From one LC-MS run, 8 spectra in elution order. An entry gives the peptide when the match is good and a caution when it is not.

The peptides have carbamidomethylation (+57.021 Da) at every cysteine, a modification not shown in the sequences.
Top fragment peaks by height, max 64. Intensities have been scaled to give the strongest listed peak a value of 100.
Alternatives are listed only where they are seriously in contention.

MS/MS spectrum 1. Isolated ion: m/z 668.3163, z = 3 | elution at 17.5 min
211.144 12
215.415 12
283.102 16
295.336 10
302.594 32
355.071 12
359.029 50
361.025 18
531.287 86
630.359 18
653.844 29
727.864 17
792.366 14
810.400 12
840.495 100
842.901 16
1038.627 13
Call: STM[+15.9949]TEMGQSGHPLVPGTTR (30%); or STMTEM[+15.9949]GQSGHPLVPGTTR (30%); or another sequence or form (40%)
Ions assigned (top candidate): 531.287 y(5), 630.359 y(6), 840.495 y(8), 653.844 y(13)++, 211.144 internal PL

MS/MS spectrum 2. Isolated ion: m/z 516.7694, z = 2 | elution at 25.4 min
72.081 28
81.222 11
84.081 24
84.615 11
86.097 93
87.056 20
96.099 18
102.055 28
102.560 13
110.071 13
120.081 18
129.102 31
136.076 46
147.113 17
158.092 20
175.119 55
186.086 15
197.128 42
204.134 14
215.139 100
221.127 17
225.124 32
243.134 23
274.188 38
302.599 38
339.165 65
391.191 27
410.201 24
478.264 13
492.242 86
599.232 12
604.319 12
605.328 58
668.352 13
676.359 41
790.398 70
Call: ELNALTSER (99%)
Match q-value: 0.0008
Species: Aspergillus brasiliensis
Ions assigned: 175.119 y(1), 391.191 y(3), 492.242 y(4), 605.328 y(5), 676.359 y(6), 790.398 y(7), 243.134 b(2), 158.092 y(1)-NH3, 225.124 b(2)-H2O, 339.165 b(3)-H2O, 410.201 b(4)-H2O, 102.055 a(1), 215.139 a(2), 186.086 internal NA, 86.097 imm. L/I, 87.056 imm. N

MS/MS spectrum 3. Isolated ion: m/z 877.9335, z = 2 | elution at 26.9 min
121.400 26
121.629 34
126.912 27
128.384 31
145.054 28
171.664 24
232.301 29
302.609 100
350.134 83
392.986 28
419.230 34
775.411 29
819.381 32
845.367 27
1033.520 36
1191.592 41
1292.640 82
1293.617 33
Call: YGEITSATLSRDQEGK (90%)
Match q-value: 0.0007
Species: Aspergillus brasiliensis
Ions assigned: 819.381 y(7), 1033.520 y(9), 1191.592 y(11), 1292.640 y(12), 350.134 b(3)

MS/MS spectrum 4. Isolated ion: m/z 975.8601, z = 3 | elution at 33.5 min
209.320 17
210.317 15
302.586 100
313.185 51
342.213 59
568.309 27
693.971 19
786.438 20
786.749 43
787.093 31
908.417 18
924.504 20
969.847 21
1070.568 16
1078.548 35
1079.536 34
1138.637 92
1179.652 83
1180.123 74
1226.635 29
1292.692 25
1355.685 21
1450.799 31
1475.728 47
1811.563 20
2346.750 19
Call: KAAAPEPPASSAPATQPSKPLAAPVDVASAK (60%); or another sequence or form (40%)
Ions assigned: 786.438 y(8), 1138.637 y(12), 1450.799 y(15), 924.504 y(19)++, 1179.652 y(25)++, 1292.692 y(27)++, 342.213 b(4), 568.309 b(6), 1078.548 b(12), 1475.728 b(16), 1070.568 b(23)++, 969.847 parent-H2O+++, 313.185 internal PSK

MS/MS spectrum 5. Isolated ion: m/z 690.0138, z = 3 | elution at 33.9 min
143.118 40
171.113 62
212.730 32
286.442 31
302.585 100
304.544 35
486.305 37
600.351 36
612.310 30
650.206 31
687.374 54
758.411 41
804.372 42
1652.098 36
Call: VAIQDVHNGAASM[+15.9949]ASNPLTR (90%)
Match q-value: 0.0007
Species: Aspergillus brasiliensis
Ions assigned: 486.305 y(4), 600.351 y(5), 687.374 y(6), 758.411 y(7), 171.113 b(2), 143.118 a(2)

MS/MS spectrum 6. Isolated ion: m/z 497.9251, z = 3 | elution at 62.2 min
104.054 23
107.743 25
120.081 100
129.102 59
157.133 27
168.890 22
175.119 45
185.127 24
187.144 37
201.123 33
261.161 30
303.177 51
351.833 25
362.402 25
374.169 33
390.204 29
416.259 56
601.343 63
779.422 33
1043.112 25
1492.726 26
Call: IFELMEQGQIAGR (99%)
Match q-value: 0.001
Species: Aspergillus brasiliensis
Ions assigned: 175.119 y(1), 303.177 y(3), 416.259 y(4), 601.343 y(6), 261.161 b(2), 390.204 b(3), 157.133 internal IA-CO, 185.127 internal IA, 104.054 imm. M, 120.081 imm. F

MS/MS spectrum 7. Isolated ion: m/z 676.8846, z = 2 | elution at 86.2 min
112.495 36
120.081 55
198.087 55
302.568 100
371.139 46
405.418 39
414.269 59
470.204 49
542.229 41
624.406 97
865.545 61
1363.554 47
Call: [+42.0106]-MQSVLQPILGPK (90%)
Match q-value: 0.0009
Species: Aspergillus brasiliensis
Ions assigned: 414.269 y(4), 624.406 y(6), 865.545 y(8), 371.139 b(3)-H2O, 470.204 b(4)-H2O

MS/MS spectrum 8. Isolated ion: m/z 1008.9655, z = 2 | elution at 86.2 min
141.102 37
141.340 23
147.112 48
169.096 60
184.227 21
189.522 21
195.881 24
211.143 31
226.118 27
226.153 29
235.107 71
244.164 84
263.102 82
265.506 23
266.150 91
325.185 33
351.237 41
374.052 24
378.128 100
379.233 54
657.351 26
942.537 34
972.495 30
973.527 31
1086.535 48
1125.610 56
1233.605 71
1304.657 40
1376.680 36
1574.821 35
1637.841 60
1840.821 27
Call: DFDYTAAFNSLDYYALK (99%)
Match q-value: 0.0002
Species: Aspergillus brasiliensis
Ions assigned: 147.112 y(1), 657.351 y(5), 972.495 y(8), 1086.535 y(9), 1233.605 y(10), 1304.657 y(11), 263.102 b(2), 378.128 b(3), 235.107 a(2)

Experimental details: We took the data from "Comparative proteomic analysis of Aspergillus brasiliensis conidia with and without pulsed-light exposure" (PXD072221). The sample was sourced from Aspergillus brasiliensis CBS 101740. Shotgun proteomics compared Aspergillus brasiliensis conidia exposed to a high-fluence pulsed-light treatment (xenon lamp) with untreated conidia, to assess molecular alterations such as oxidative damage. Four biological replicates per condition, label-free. Sample conditions: strain: CBS 101740; material: conidia; treatment: untreated control; dose: 0 J/cm2. Digestion protease: trypsin. Instrument used: Q Exactive HF.